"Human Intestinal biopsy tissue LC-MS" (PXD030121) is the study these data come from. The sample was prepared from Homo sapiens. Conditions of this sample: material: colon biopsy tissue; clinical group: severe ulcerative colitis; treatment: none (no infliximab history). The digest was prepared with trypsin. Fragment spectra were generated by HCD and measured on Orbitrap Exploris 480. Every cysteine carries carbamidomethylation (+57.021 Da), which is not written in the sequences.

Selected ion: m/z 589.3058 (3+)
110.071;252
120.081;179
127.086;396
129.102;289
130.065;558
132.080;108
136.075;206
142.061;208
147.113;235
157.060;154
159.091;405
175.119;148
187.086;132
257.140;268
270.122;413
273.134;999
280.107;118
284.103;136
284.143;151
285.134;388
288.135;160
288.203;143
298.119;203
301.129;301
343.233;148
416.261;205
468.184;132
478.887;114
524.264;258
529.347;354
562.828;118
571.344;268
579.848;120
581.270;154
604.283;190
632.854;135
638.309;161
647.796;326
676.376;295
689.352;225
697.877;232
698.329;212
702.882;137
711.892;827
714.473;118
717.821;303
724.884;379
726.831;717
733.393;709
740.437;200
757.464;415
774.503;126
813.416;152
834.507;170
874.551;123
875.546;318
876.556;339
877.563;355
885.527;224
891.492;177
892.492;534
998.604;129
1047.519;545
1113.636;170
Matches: {"NWASGHDLQGK[Carbamyl]LQLR": "90%"}
Calculated mass: 1764.9020 Da; Backbone bonds with an ion: 10 of 14; Neutral mass: 1764.896 Da; Order taken from the database: N1-W2, S4-H6, G10-K11
Fragment matches: H immonium 110.071, W immonium 159.091, y1 175.119, a2 273.134, b2-NH3 284.103, y2 288.203, b2 301.129, y3 416.261, y4 529.347, y12 2+ 697.877, y13-NH3 2+ 724.884, y13 2+ 733.393, y6-NH3 740.437, y6 757.464, y7 885.527, y8 998.604, y9 1113.636